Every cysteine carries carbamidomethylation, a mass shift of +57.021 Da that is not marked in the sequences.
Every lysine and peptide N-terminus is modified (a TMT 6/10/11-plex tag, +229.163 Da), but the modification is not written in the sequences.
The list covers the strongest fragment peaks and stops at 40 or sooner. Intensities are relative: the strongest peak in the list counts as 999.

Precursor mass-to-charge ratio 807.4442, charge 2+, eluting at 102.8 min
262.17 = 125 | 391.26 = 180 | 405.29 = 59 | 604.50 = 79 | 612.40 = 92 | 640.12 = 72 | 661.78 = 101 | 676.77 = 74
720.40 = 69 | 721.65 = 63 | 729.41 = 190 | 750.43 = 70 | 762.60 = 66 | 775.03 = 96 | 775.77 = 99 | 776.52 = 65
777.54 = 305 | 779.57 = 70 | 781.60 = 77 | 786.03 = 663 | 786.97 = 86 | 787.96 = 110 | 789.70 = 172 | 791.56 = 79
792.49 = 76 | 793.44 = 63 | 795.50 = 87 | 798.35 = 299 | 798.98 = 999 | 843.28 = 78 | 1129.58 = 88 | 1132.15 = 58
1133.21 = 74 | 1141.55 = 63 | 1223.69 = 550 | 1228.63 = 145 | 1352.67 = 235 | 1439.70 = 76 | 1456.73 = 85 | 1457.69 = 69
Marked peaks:
- b8+, 1223.69
- prec-H2O++, 798.35
- b9+, 1352.67
- y3+, 391.26
- y10+, 1228.63
- y2+, 262.17
- b8++, 612.40
- y9+, 1129.58
- b10+, 1439.70
- b10++, 720.40
Best candidate: RVYSLFLDESR
ID confidence: 0.95
Error: -2.3 ppm; Bonds covered: 5 of 10; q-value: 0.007; Source protein: RuvB-like 2 (RUVBL2, Q9Y230); Precursor neutral mass: 1612.874 Da; Stretches of unproven order: Y3-D8

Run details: The sample under study is from Homo sapiens. Proteolysis was carried out with trypsin. The peptide ions were fragmented by CID; the mass spectrometer was Orbitrap Fusion Lumos. Fragments were measured at unit resolution, so match them within 0.5 m/z.